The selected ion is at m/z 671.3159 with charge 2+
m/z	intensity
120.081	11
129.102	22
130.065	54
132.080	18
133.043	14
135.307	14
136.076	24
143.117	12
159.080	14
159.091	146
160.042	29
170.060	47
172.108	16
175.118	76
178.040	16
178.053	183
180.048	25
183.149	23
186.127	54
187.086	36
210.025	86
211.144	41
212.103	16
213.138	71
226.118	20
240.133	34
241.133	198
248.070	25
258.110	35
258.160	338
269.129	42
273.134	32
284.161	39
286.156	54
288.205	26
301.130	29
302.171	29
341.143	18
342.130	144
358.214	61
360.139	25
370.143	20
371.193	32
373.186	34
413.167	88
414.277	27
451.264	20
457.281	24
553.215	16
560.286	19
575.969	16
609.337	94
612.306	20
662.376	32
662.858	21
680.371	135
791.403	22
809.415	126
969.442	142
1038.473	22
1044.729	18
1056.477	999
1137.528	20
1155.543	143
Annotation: y9 = 1056.477, a2 = 258.160, imm(W) = 159.091, y10 = 1155.543, y8 = 969.442, y6 = 680.371, y7 = 809.415, y5 = 609.337, y1 = 175.118, b2 = 286.156, int(EAG) = 258.110, b3 = 373.186, y2 = 288.205, int(SC(cam)) = 248.070, imm(Y) = 136.076, y9-H2O = 1038.473, y7-H2O = 791.403, y3 = 451.264, y10-H2O = 1137.528, imm(C(cam)) = 133.043
Sequences that fit:
* WVSC(cam)EAGTYIR (0.99)
Precursor mass error: -0.8 ppm | Matched intensity: 58% | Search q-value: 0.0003 | Termini: one end was not made by the enzyme | Order taken from the database: G7-T8

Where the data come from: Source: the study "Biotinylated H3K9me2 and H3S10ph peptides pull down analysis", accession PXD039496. Biological source: Mus musculus. Protease for the digest: trypsin. For these measurements the instrument was Orbitrap Fusion Lumos. The software merged each recognised isotope cluster into one peak at charge 1.